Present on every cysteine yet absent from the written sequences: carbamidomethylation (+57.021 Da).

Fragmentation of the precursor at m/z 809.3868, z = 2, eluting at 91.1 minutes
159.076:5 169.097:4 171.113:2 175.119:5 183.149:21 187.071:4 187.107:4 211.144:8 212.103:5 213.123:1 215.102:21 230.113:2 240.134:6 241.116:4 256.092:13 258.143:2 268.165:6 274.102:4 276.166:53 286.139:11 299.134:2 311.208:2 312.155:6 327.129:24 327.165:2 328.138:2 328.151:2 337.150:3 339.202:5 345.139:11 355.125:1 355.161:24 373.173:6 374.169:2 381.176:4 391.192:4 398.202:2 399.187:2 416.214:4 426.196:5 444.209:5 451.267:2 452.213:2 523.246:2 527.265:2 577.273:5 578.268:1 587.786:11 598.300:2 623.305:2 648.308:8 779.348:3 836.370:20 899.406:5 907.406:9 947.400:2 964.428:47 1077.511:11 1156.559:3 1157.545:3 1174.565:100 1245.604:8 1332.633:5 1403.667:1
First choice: VDASAPIGAGMAWDTR
Certainty: 99%
Next best: n/a
Modifications: none
Formula: C69H108N20O23S
Precursor mass error: -1.6 ppm
Bonds covered: 14 of 15
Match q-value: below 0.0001
Order not shown by the fragments: V1-D2
Interpreted peaks:
  159.076 internal AS
  169.097 internal AP
  171.113 internal IG
  175.119 y1
  183.149 internal PI-CO
  187.071 internal DA
  187.107 a2
  211.144 internal PI
  212.103 internal ASA-H2O
  215.102 b2
  230.113 internal ASA
  256.092 internal DAS-H2O
  258.143 a3
  268.165 internal PIG
  274.102 internal DAS
  276.166 y2
  286.139 b3
  327.165 internal ASAP
  339.202 internal APIG
  345.139 internal DASA
  355.161 b4-H2O
  373.173 b4
  374.169 y3-NH3
  391.192 y3
  416.214 a5
  426.196 b5-H2O
  444.209 b5
  523.246 b6-H2O
  527.265 internal PIGAGM
  577.273 y4
  587.786 y11 2+
  623.305 y12 2+
  648.308 y5
  779.348 y6
  836.370 y7
  907.406 y8
  947.400 y9-NH3
  964.428 y9
  1077.511 y10
  1156.559 y11-H2O
  1157.545 y11-NH3
  1174.565 y11
  1245.604 y12
  1332.633 y13
  1403.667 y14

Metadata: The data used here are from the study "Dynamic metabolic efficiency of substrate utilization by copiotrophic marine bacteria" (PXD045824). Species in the dataset: Alteromonas macleodii and Ruegeria pomeroyi DSS-3. Sample conditions: strain: DSS-3; material: cells; medium: acetate. Protease: trypsin. Mass spectrometer: Orbitrap Fusion.